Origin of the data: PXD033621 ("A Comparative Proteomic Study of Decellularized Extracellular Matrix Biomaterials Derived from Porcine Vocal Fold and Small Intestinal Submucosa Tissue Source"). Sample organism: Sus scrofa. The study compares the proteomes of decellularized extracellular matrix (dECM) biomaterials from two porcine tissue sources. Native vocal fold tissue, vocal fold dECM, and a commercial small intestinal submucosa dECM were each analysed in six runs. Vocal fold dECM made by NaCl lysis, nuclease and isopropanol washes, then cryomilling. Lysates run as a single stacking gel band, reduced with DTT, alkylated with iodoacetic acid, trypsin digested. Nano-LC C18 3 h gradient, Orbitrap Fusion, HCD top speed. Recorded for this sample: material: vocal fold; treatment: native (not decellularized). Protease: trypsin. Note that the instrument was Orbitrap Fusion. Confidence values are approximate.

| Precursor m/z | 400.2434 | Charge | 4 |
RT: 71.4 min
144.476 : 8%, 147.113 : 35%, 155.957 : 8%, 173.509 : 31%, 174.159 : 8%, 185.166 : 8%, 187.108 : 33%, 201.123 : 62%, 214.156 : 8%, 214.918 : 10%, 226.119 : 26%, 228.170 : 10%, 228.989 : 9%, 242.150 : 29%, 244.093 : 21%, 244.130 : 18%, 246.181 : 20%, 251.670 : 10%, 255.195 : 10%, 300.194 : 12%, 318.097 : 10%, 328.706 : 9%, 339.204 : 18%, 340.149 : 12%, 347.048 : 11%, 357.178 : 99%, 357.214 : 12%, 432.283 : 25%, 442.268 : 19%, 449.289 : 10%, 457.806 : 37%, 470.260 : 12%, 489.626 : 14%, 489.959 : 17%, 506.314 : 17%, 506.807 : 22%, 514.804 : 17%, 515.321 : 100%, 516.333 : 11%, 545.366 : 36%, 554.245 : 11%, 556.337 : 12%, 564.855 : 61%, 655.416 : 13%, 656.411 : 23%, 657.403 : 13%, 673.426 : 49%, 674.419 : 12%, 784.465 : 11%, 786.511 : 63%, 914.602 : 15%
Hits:
1. LQDLVDKLQLK(+58.01)VK (75%)
Ions assigned:
144.476 : 8% (?), 147.113 : 35% (y1), 155.957 : 8% (?), 173.509 : 31% (?), 174.159 : 8% (?), 185.166 : 8% (?), 187.108 : 33% (?), 201.123 : 62% (?), 214.156 : 8% (a2), 214.918 : 10% (?), 226.119 : 26% (?), 228.170 : 10% (y2-H2O), 228.989 : 9% (?), 242.150 : 29% (b2), 244.093 : 21% (internal-QD), 244.130 : 18% (internal-DK), 246.181 : 20% (y2), 251.670 : 10% (?), 255.195 : 10% (?), 300.194 : 12% (internal-LK(+58.01)), 318.097 : 10% (?), 328.706 : 9% (y5-NH3²⁺), 339.204 : 18% (?), 340.149 : 12% (b3-NH3), 347.048 : 11% (?), 357.178 : 99% (b3), 357.214 : 12% (internal-DKL), 432.283 : 25% (y3), 442.268 : 19% (a4), 449.289 : 10% (y7-NH3²⁺), 457.806 : 37% (y7²⁺), 470.260 : 12% (b4), 489.626 : 14% (?), 489.959 : 17% (?), 506.314 : 17% (y8-H2O²⁺), 506.807 : 22% (y8-NH3²⁺), 514.804 : 17% (?), 515.321 : 100% (y8²⁺), 516.333 : 11% (?), 545.366 : 36% (y4), 554.245 : 11% (?), 556.337 : 12% (y9-NH3²⁺), 564.855 : 61% (y9²⁺), 655.416 : 13% (?), 656.411 : 23% (?), 657.403 : 13% (?), 673.426 : 49% (y5), 674.419 : 12% (?), 784.465 : 11% (?), 786.511 : 63% (y6), 914.602 : 15% (y7)